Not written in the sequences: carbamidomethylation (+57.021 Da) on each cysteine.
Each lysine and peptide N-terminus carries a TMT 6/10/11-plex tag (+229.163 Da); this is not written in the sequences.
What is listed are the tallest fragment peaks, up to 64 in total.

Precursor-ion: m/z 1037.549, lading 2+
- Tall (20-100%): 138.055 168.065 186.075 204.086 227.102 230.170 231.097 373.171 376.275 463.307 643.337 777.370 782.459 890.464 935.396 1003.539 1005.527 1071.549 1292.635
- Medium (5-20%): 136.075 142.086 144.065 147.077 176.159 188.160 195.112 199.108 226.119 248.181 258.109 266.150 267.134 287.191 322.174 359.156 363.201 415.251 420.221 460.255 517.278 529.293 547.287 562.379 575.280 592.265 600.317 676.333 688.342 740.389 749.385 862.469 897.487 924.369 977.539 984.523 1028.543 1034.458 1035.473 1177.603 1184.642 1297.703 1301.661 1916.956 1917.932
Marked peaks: imm. Y = 136.08, whole tag = 230.17, b1+ = 287.19, y1+ = 376.28, b2+ = 415.25, y2+ = 463.31, a3+ = 547.29, y3+ = 562.38, b3+ = 575.28, b4+ = 676.33, a5+ = 749.39, b5+ = 777.37, y5+ = 782.46, a6+ = 862.47, b6+ = 890.46, y6+ = 897.49, y7+ = 984.52, b7+ = 1003.54, prec-H2O++ = 1028.54, y8+ = 1071.55, b9+ = 1177.60, y9+ = 1184.64, b10+ = 1292.64, y10+ = 1297.70
Call: GQCTTLISSN[+0.9840]GYVSK (0.99)
Monoisotopic mass: 2073.0818 Da
Bond coverage: 13 of 14
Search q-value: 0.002
Protein: Polymeric immunoglobulin receptor (PIGR, A0A9L0T780)
Residues: 162-176
Residues the ladder does not order: G11-Y12

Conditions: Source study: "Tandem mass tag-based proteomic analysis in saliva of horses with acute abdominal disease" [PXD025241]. Organism: Equus caballus. Experimental condition: material: saliva; mixed conditions: acute abdominal disease and healthy horses with pooled internal standard. Proteolytic enzyme: trypsin. MS used: Q Exactive Plus.